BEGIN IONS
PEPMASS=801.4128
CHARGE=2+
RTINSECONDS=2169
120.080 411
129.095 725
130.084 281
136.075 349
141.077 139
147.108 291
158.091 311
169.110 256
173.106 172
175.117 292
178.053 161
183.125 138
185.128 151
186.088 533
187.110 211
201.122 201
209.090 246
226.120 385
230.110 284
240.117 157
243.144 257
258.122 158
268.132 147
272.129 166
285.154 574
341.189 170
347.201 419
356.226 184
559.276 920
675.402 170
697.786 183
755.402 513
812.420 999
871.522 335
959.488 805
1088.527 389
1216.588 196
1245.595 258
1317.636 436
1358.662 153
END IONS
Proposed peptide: NAVTQEFGPVPDTAR (confidence 90%)
Modifications: none
Calculated mass: 1600.7845 Da
Share of listed intensity explained: 55%
Bond coverage: 10 of 14
Organism: Mus musculus
Residues the ladder does not order: N1-A2, P9-V10, P11-D12, T13-A14
Explained peaks:
120.08: Imm-F
158.09: a2
175.12: y1
186.09: b2
201.12: internal VT
230.11: internal TQ
285.15: b3
347.20: y3
559.28: y5
755.40: y7
812.42: y8
959.49: y9
1088.53: y10
1216.59: y11
1317.64: y12

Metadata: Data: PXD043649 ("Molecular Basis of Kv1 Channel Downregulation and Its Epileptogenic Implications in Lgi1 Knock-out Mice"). Biological source: Mus musculus. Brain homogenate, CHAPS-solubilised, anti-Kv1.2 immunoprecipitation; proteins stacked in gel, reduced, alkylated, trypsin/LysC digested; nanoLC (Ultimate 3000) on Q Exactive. Sample details: extract: anti-Kv1.2 immunoprecipitate (CHAPS-solubilised). The digest was prepared with trypsin. Acquisition instrument: Q Exactive.